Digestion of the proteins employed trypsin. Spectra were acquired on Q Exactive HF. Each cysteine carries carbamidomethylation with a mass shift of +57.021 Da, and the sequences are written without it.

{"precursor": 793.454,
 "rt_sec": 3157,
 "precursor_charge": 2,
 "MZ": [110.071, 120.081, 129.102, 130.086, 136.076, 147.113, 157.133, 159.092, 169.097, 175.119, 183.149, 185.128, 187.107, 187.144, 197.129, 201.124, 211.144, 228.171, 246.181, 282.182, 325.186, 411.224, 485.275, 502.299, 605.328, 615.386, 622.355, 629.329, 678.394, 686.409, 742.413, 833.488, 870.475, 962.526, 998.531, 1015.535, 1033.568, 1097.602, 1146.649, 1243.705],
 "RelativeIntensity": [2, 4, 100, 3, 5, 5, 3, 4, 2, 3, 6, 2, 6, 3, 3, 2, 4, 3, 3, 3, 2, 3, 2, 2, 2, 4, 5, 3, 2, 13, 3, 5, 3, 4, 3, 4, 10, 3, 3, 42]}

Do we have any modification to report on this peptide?
Nope.

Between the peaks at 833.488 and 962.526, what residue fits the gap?
The gap is 129.038, which matches glutamate (E), residue mass 129.043.

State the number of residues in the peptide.
Number of residues: 14.

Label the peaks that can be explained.
  147.11 y1
  246.18 y2
  502.30 y4
  615.39 y5
  833.49 y7
  962.53 y8
  1033.57 y9
  1146.65 y10
  1243.71 y11
  622.36 y11++
  129.10 y1-H2O
  130.09 y1-NH3
  228.17 y2-H2O
  485.28 y4-NH3
  325.19 b3-H2O
  187.11 a2
  157.13 internal IA-CO
  183.15 internal PI-CO
  185.13 internal IA
  211.14 internal PI
  282.18 internal PIA
  411.22 internal PIAE
  629.33 internal PIAEFA
  120.08 Imm-F

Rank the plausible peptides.
1) DVKPIAEFALQQVK (99%)

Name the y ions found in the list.
y1, y2, y4, y5, y7, y8, y9, y10 and y11.

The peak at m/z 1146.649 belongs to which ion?
The identity of the m/z 1146.649 peak is y10: the last 10 residues (IAEFALQQVK), charge 1+.